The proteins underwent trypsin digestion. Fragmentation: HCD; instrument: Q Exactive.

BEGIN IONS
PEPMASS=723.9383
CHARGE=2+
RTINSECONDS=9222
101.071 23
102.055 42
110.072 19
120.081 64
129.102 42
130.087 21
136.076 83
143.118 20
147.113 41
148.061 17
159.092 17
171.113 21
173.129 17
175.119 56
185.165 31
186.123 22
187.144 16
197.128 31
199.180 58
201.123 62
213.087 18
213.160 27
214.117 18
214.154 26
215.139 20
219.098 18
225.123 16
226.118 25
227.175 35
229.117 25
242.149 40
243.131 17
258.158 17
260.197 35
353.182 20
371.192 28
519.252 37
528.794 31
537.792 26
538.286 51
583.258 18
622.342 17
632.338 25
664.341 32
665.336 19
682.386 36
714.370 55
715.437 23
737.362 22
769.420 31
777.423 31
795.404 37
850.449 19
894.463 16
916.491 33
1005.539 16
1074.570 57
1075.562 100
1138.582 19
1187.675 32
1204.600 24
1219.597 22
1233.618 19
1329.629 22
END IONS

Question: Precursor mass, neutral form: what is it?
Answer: Neutral mass: 1445.862 Da; formula: (m/z − 1.00728) × 2.

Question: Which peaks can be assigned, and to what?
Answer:
y_1-18	129.102
y_1	147.113
y_2	260.197
b_6	664.341
b_11	1187.675
b_7	777.423
b_10-18(2+)	528.794
y_1-17	130.087
b_6 13C	665.336
b_2	258.158

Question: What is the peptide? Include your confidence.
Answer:
- RTPPPDLPSLLLK [high]